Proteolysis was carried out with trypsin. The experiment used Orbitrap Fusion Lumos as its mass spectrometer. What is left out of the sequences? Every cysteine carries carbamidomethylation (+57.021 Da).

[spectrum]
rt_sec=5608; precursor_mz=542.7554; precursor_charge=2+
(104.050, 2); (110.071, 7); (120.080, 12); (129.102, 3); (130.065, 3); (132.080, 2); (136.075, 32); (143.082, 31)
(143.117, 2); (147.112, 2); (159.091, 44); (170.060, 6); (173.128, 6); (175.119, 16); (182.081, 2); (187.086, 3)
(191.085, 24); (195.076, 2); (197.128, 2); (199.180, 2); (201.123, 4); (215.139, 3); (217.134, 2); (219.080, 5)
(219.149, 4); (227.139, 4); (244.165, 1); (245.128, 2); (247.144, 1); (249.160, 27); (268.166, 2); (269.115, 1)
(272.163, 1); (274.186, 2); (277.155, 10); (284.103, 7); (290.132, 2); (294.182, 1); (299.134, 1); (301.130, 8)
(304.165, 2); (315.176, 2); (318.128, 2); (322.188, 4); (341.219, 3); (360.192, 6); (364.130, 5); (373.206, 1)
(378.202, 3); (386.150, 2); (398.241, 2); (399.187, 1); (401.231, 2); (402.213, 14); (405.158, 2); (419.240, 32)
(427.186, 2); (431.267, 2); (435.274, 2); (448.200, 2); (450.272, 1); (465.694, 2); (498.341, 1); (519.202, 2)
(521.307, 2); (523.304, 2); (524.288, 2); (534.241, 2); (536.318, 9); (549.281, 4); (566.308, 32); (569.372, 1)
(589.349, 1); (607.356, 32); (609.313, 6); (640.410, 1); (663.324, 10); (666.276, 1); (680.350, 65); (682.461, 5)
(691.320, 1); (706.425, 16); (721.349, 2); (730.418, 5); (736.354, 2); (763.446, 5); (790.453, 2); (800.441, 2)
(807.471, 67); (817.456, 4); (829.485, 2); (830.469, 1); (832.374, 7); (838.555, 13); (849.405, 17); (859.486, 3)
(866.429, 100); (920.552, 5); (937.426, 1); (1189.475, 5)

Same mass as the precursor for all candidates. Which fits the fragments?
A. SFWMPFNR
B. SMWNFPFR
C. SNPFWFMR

B. Matches among the b and y ions: 1 for A, 10 for B and 2 for C.

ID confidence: 0.99
Fragment ions: 120.080 [immonium F] | 159.091 [immonium W] | 175.119 [y1] | 191.085 [a2] | 217.134 [int(FP-CO)] | 219.080 [b2] | 245.128 [int(FP)] | 290.132 [int(MW-CO)] | 301.130 [int(WN)] | 318.128 [int(MW)] | 322.188 [y2] | 401.231 [y3-H2O] | 402.213 [y3-NH3] | 405.158 [b3] | 419.240 [y3] | 448.200 [int(WNF)] | 519.202 [b4] | 534.241 [prec-NH3++] | 549.281 [y4-NH3] | 566.308 [y4] | 663.324 [y5-NH3] | 666.276 [b5] | 680.350 [y5] | 849.405 [y6-NH3] | 866.429 [y6]